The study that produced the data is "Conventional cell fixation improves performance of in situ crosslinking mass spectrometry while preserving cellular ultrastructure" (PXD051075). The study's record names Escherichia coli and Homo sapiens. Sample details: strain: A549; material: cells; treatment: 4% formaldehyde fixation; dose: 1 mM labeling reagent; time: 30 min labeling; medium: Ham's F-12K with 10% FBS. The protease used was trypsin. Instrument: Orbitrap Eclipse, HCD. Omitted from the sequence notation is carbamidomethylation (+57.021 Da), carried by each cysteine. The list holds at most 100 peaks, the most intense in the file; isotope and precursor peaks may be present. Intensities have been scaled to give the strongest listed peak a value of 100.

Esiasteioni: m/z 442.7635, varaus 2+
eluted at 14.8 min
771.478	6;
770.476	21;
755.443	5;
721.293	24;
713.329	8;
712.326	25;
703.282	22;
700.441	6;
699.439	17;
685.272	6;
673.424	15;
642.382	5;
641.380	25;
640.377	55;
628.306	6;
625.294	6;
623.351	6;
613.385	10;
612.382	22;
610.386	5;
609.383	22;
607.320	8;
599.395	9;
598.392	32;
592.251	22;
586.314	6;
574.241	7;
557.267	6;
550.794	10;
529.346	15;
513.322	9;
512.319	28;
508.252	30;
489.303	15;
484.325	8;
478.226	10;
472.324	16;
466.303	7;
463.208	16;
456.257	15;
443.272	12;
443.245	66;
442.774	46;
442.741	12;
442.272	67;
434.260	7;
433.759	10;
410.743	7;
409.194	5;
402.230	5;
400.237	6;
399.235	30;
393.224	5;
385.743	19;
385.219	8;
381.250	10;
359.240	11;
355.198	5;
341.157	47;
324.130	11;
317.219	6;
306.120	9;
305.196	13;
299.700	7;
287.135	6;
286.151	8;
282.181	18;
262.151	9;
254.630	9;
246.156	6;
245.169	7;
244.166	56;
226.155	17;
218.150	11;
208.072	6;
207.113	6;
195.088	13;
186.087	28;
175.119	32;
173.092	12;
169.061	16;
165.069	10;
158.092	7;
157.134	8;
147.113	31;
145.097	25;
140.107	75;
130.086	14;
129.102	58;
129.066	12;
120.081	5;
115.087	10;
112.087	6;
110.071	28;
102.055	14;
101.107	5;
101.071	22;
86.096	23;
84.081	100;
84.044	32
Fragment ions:
- 147.113: y1 +K
- 218.150: y2 +A
- 317.219: y3 +V
- 598.392: y5 +PK[Propionyl]
- 299.700: y5++
- 699.439: y6 +T
- 186.087: b2 +GQ
- 287.135: b3 +T
- 129.102: y1-H2O
- 130.086: y1-NH3
- 169.061: b2-NH3
- 158.092: a2
- 433.759: parent-H2O++
- 84.044: Q-NH3 immonium
- 84.081: K-NH3 immonium
- 101.071: Q immonium
- 101.107: K immonium
- 434.260: parent-H2O++ iso1
- 599.395: y5 iso1
- 700.441: y6 iso1
First choice: GQTPK[Propionyl]VAK
Confidence in the match: toss-up, 40%
Lower-ranked matches: anything else [toss-up, 60%]